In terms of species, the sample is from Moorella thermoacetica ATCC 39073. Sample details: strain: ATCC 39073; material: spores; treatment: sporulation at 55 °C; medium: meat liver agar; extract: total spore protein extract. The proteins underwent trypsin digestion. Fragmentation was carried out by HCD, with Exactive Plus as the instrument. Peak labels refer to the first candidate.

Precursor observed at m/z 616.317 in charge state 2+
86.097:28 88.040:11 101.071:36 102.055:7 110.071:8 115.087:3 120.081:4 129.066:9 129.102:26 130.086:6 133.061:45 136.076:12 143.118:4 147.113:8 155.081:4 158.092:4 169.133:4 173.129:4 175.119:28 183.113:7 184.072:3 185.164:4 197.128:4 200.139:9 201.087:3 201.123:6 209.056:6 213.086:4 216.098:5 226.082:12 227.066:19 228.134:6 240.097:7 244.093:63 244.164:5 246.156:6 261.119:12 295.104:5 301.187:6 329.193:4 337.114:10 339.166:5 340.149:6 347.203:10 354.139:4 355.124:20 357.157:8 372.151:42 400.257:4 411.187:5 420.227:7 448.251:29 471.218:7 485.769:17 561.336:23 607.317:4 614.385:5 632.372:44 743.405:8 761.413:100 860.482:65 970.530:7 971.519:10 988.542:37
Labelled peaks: 175.119: y1 | 246.156: y2 | 347.203: y3 | 448.251: y4 | 561.336: y5 | 632.372: y6 | 761.413: y7 | 860.482: y8 | 988.542: y9 | 244.093: b2 | 372.151: b3 | 471.218: b4 | 158.092: y1-NH3 | 329.193: y3-H2O | 743.405: y7-H2O | 970.530: y9-H2O | 971.519: y9-NH3 | 485.769: y9-H2O++ | 226.082: b2-H2O | 227.066: b2-NH3 | 354.139: b3-H2O | 355.124: b3-NH3 | 88.040: a1 | 216.098: a2 | 607.317: prec-H2O++ | 200.139: internal QV-CO | 201.087: internal EA | 228.134: internal QV | 86.097: L/I immonium | 101.071: Q immonium | 102.055: E immonium
First choice: DQQVEALTTAR - confident
PTMs: none; Elemental formula: C50H86N16O20; Theoretical neutral mass: 1230.6204 Da; Explained intensity: 72%; Backbone bonds with an ion: 9 of 10; Observed mass: 1230.619 Da; Residues the ladder does not order: D1-Q2